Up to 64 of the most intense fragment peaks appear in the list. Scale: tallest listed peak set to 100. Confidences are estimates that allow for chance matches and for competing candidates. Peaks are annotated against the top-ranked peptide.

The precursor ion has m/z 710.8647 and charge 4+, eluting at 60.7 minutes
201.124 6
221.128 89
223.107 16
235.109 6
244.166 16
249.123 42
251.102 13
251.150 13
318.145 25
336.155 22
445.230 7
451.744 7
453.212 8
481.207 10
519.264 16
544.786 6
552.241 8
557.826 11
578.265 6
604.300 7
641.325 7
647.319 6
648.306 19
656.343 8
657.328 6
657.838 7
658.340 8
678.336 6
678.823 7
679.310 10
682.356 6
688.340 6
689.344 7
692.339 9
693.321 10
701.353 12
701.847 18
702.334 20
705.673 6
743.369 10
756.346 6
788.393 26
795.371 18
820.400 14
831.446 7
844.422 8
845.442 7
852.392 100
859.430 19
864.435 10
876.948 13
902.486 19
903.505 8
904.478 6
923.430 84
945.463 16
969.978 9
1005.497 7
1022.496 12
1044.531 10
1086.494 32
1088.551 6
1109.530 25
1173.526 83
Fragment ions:
- 251.150: b2
- 445.230: b3
- 451.744: b8(2+)
- 544.786: b9(2+)
- 656.343: y6
- 743.369: y7
- 820.400: y15(2+)
- 831.446: b7
- 844.422: y8
- 876.948: y16(2+)
- 902.486: b8
- 945.463: y9
- 969.978: y17(2+)
- 1005.497: y18(2+)
- 1044.531: y10
- 1088.551: b9
Likeliest peptide: LHH[Carbamidomethyl]VSSLAWLDEHTLVTTSHDASVK - 35%

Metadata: Taxon: Mus musculus. The sample: strain: C57BL/6; material: jejunum enterocytes. Protease used: trypsin. Fragment ions were generated by HCD.